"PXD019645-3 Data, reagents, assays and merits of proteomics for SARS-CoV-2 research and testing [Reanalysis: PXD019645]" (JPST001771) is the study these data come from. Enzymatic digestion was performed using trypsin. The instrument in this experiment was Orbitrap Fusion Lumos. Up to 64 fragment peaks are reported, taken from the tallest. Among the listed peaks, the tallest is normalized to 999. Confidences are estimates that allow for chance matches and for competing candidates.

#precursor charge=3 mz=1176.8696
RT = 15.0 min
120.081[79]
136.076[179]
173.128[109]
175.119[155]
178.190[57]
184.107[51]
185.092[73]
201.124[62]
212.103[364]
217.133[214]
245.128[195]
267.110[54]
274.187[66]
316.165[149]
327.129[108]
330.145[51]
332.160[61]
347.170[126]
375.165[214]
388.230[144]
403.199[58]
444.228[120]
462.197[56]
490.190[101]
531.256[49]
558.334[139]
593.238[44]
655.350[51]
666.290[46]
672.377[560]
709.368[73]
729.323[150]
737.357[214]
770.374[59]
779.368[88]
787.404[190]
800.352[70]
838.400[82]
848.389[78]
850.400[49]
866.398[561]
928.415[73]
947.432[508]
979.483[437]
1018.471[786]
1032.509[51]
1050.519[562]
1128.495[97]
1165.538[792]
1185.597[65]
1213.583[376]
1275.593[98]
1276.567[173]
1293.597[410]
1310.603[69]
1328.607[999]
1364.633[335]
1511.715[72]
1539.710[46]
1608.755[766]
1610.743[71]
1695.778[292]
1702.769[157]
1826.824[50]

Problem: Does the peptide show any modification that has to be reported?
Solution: Reportable modification: yes; carbamidomethylation on C24.

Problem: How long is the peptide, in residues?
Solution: 31 residues long.

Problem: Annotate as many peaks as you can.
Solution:
* 175.119 = y1
* 274.187 = y2
* 388.230 = y3
* 558.334 = y5
* 672.377 = y6
* 787.404 = y7
* 947.432 = y8
* 1018.471 = y9
* 1165.538 = y10
* 1293.597 = y11
* 1364.633 = y12
* 1511.715 = y13
* 1608.755 = y14
* 1695.778 = y15
* 848.389 = y15²⁺
* 1826.824 = y16
* 201.124 = b2
* 737.357 = b7
* 866.398 = b8
* 979.483 = b9
* 1050.519 = b10
* 1213.583 = b11
* 1328.607 = b12
* 1539.710 = b14
* 1702.769 = b15
* 655.350 = y6-NH3
* 770.374 = y7-NH3
* 1275.593 = y11-H2O
* 1276.567 = y11-NH3
* 1032.509 = b10-H2O
* 1310.603 = b12-H2O
* 173.128 = a2
* 838.400 = a8
* 184.107 = int. PN-CO
* 185.092 = int. SP
* 212.103 = int. PN
* 217.133 = int. PF-CO
* 245.128 = int. PF
* 267.110 = int. HE
* 316.165 = int. PFA
* 327.129 = int. DPN
* 332.160 = int. SPF
* 347.170 = int. FAQ
* 375.165 = int. PNY
* 403.199 = int. SPFA
* 490.190 = int. YDPN
* 593.238 = int. PNYMS
* 120.081 = Imm-F
* 136.076 = Imm-Y

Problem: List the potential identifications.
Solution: SIAEQAHELAYDPNYMSPFAQFAC[+57.0215]DNGLNVR (confidence 99%)

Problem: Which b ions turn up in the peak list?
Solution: b2, b7, b8, b9, b10, b11, b12, b14 and b15.

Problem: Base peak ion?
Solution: m/z: 1328.607 | Ion: b12 | Description: the first 12 residues (SIAEQAHELAYD), charge 1+

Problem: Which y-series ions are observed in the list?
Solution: y1, y2, y3, y5, y6, y7, y8, y9, y10, y11, y12, y13, y14, y15 and y16.